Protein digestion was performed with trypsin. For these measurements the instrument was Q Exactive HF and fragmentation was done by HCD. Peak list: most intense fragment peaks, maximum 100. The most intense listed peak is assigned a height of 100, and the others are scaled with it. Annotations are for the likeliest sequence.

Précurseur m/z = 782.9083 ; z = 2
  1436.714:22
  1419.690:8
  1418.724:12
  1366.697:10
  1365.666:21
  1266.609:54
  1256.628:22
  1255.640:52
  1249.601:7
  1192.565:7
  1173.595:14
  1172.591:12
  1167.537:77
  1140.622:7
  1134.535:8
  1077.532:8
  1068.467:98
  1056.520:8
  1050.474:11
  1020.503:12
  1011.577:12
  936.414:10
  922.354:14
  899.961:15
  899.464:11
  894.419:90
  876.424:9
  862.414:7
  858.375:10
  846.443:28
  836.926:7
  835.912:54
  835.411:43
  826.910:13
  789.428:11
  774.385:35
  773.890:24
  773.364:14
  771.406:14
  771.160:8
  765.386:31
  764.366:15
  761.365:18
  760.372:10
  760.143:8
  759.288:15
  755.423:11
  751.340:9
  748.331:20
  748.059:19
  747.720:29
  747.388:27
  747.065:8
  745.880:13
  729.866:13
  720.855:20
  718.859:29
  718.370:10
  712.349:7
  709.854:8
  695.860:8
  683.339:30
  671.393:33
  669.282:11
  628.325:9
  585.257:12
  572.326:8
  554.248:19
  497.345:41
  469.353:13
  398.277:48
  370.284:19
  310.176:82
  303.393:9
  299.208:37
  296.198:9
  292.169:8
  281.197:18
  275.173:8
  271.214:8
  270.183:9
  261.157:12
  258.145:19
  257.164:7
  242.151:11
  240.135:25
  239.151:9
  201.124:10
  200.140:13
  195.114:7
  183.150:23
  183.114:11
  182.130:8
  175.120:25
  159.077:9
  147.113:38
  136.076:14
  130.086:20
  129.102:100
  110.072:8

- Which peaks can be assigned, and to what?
  147.113: y1 +K | 310.176: y2 +Y | 554.248: y4 +ED | 669.282: y5 +D | 894.419: y7 +PK | 1068.467: y8 +C[Propionamide] | 1167.537: y9 +V | 1266.609: y10 +V | 1365.666: y11 +V | 683.339: y11^2 | 1436.714: y12 +A | 718.859: y12^2 | 200.140: b2 +KA | 299.208: b3 +V | 398.277: b4 +V | 497.345: b5 +V | 671.393: b6 +C[Propionamide] | 1011.577: b9 +PKD | 1140.622: b10 +E | 1255.640: b11 +D | 628.325: b11^2 | 709.854: b12^2 +Y | 129.102: y1-H2O | 130.086: y1-NH3 | 876.424: y7-H2O | 1050.474: y8-H2O | 1419.690: y12-NH3 | 182.130: b2-H2O | 183.114: b2-NH3 | 281.197: b3-H2O | 271.214: a3 | 370.284: a4 | 469.353: a5 | 773.890: prec-H2O^2 | 774.385: prec-NH3^2 | 270.183: int AVV | 585.257: int PKDED | 136.076: imm Y

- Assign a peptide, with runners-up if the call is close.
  {"KAVVVC[Propionamide]PKDEDYK": "90%"}